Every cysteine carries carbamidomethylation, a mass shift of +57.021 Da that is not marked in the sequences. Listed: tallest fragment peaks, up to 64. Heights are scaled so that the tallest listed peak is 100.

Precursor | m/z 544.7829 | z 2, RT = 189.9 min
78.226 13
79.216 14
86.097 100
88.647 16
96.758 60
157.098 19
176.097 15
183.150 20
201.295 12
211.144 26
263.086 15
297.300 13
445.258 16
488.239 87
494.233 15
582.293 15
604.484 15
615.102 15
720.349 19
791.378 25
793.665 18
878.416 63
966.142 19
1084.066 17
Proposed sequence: IPSASEQATGK
Posterior probability: 0.90
Mods: none | Chemical formula: C45H77N13O18 | Monoisotopic mass: 1087.5510 Da | Share of listed intensity explained: 52% | Bond coverage: 4 of 10 | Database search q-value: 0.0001 | Residues the ladder does not order: S5-K11
Peak identities: 720.349 -> y7, 791.378 -> y8 +A, 878.416 -> y9 +S, 488.239 -> y10^2 +P, 211.144 -> b2 +IP, 183.150 -> a2, 86.097 -> imm(L/I)

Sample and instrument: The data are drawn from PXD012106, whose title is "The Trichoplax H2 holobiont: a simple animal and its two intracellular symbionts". The material is from Trichoplax sp. H2. The digestion used trypsin. Spectra were acquired by HCD fragmentation; the instrument was Q Exactive.